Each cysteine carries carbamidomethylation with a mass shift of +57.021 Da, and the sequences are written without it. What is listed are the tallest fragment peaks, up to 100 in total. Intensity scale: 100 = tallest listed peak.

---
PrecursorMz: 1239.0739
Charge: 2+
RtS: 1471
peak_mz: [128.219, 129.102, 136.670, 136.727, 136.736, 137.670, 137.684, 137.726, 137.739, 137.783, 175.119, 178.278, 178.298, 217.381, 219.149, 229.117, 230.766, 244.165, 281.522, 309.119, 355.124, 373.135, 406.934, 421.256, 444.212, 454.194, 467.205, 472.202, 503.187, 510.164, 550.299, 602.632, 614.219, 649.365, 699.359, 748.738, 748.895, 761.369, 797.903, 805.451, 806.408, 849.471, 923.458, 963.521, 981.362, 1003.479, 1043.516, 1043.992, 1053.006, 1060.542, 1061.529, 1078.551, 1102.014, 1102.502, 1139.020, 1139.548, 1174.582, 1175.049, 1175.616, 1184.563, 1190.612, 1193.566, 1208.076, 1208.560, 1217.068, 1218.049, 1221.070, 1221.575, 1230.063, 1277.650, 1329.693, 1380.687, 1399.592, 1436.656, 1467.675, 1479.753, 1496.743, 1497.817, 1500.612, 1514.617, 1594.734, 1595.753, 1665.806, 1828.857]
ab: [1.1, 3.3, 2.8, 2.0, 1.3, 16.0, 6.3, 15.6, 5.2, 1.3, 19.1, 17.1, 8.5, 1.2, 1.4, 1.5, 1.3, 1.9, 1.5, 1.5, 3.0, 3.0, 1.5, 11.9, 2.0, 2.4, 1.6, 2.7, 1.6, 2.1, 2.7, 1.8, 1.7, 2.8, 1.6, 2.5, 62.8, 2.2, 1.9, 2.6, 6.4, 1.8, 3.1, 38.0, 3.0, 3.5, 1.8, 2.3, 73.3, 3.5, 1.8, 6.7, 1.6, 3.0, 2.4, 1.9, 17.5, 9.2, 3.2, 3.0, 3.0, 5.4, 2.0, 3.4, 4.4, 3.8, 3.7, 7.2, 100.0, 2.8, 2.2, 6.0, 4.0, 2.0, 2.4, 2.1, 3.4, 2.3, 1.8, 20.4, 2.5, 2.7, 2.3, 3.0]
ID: EAGDVCYADVYRDGTGVVEFVR (near certain, 99%)
Mods: only the fixed ones
Elemental formula: C107H161N29O37S
Precursor mass error: +0.1 ppm
Matched intensity: 65%
Cleavages seen: 13 of 21
From protein: Serine/arginine-rich splicing factor 1 (Srsf1, Q6PDM2)
Protein positions: 143-164
Assignments: y1 at 175.119, int. VE at 229.117, b4-H2O at 355.124, b4 at 373.135, y3 at 421.256, b5-H2O at 454.194, b5 at 472.202, int. CYAD at 510.164, y4 at 550.299, b6-H2O at 614.219, y5 at 649.365, y12^2+ at 699.359, y13^2+ at 748.895, y7 at 805.451, y14^2+ at 806.408, y16^2+ at 923.458, y9 at 963.521, b9 at 981.362, y17^2+ at 1003.479, y18^2+ at 1053.006, y10-H2O at 1060.542, y10-NH3 at 1061.529, y10 at 1078.551, y19-NH3^2+ at 1102.014, precursor-H2O^2+ at 1230.063, y12-NH3 at 1380.687, b12 at 1399.592, y13-NH3 at 1479.753, b13 at 1514.617, y15-NH3 at 1665.806

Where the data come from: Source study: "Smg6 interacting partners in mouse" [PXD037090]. Sample species: Mus musculus. Sample conditions: material: chromatoid body from testis; genotype: Smg6 germ-cell conditional knockout (Ngn3-Cre); extract: DDX4 immunoprecipitation (chromatoid body isolation). Peptides were generated by digestion with trypsin. These are HCD spectra acquired on LTQ Orbitrap Elite.